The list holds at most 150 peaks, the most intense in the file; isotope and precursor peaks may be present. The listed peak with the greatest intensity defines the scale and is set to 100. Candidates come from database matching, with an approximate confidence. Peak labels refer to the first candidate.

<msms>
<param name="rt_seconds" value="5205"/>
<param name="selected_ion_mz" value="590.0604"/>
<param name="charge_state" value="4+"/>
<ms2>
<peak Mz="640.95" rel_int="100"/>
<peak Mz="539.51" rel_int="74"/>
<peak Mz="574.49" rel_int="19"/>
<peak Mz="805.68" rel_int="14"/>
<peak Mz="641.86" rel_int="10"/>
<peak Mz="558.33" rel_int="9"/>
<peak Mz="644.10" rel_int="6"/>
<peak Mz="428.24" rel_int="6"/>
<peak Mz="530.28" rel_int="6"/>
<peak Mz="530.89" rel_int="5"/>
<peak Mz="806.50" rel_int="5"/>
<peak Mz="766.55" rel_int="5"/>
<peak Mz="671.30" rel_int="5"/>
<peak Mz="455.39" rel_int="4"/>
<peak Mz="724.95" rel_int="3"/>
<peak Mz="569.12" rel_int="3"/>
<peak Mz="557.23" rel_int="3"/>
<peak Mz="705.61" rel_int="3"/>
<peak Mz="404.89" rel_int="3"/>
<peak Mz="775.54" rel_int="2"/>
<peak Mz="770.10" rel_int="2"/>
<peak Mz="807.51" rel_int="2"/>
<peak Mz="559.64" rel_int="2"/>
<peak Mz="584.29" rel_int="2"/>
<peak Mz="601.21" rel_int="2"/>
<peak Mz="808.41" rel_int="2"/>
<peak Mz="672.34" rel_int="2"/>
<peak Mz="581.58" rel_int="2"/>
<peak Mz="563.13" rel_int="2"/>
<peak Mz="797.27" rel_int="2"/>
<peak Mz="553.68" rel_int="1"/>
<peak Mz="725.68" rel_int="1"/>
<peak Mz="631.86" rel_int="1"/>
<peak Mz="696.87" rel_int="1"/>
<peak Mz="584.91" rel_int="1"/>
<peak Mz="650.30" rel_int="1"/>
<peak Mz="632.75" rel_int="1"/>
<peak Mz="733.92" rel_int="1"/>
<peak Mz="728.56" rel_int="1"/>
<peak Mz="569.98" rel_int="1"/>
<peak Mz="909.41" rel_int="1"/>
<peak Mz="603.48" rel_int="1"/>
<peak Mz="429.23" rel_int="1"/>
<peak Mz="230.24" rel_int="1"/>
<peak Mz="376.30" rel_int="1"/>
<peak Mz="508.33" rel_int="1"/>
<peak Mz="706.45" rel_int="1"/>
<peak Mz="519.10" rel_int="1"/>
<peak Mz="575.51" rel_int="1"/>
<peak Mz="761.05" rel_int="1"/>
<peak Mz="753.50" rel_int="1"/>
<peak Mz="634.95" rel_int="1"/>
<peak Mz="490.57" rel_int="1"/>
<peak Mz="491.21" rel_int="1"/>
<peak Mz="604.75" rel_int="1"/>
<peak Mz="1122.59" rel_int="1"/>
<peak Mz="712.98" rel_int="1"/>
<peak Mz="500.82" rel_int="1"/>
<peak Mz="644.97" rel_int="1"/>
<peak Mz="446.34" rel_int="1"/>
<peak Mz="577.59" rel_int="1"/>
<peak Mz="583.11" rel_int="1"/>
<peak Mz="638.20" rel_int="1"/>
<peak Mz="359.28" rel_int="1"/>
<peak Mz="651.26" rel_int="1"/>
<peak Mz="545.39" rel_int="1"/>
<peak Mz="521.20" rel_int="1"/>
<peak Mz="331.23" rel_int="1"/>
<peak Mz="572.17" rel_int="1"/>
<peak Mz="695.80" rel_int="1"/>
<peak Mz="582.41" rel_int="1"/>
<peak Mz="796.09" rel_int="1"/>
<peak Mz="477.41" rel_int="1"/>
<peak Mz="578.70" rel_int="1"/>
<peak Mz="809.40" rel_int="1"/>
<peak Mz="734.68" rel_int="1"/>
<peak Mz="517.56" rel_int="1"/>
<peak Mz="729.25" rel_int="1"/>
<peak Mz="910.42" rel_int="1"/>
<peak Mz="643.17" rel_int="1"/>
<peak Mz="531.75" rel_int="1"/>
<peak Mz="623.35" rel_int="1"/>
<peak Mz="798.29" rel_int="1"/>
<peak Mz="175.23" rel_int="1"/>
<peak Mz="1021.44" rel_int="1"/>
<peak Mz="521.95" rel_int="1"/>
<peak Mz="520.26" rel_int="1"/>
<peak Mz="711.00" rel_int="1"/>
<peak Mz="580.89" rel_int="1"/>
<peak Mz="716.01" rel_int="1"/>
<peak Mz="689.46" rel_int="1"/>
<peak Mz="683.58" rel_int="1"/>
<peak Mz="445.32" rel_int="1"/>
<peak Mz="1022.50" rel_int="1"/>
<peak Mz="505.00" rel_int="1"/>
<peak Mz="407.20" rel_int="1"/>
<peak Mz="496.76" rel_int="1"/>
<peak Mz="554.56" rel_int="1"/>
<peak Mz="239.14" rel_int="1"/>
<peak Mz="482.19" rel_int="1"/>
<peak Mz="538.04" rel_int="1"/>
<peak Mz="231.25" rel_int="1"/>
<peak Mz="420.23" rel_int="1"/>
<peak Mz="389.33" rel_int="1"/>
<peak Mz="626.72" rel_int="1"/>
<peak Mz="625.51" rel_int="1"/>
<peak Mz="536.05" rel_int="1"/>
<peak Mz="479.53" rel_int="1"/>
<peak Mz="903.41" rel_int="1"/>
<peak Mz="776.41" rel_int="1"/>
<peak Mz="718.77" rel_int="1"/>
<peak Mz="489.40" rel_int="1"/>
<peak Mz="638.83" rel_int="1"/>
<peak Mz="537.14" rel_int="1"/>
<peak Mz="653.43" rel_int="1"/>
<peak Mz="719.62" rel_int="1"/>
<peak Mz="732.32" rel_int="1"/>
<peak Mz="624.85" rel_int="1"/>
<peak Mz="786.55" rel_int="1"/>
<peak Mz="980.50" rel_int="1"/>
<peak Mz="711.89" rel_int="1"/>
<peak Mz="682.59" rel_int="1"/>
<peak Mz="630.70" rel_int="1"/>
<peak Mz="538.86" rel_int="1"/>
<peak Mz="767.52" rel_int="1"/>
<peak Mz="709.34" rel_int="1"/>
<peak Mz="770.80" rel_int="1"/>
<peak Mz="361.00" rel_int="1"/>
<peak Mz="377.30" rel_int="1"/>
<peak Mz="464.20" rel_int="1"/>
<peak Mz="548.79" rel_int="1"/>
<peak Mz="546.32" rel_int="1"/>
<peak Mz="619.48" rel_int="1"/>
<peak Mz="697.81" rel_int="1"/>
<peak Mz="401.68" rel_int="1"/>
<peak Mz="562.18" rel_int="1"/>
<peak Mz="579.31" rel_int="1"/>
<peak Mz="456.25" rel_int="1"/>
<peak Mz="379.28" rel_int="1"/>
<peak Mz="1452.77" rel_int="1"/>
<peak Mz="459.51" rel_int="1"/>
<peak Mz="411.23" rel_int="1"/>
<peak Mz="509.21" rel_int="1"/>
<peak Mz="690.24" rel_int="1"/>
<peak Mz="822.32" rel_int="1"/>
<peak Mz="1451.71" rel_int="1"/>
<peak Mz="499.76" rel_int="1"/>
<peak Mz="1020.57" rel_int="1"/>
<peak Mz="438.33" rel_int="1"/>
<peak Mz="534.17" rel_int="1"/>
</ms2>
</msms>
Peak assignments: 557.23 [y5]; 671.30 [y6 +N]; 404.89 [y7^2 +H]; 455.39 [y8^2 +T]; 539.51 [y10^2 +PA]; 724.95 [b9^2]; 775.54 [b10^2 +T]; 644.10 [b13^3 +HNE]; 530.28 [y10-H2O^2]; 574.49 [b6-H2O^2]; 766.55 [b10-H2O^2]; 672.34 [y6 isotope]
Rank 1: (tmt)-NTK(tmt)FESDPATHNEPGVR
Confidence in the match: 0.99
Could also be: none in contention
Mods: a TMT 6/10/11-plex tag on the N-terminus and a TMT 6/10/11-plex tag on K3
Molecular formula: C96[13C]8H163N27[15N]2O33
Calculated monoisotopic mass: 2356.2177 Da
Error: -2.2 ppm
Matched intensity: 37%
Backbone bonds with an ion: 6 of 16
Source protein: Septin-11 (Septin11, B3GNI6)
Location: 63-79
Taxon: Rattus norvegicus
Termini: one end was not made by the enzyme
Order not shown by the fragments: N1-D7, P8-A9, P14-R17

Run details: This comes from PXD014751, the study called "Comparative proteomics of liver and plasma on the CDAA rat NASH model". The sample under study is from Rattus norvegicus. Sample details: strain: Han Wistar (RjHan:WI); time: 12 weeks on diet; diet: CDAA and CSAA animals mixed in one TMT plex. For digestion, trypsin was used. The instrument was Orbitrap Fusion Lumos, and the fragmentation method was CID. Fragment tolerance: 0.5 m/z.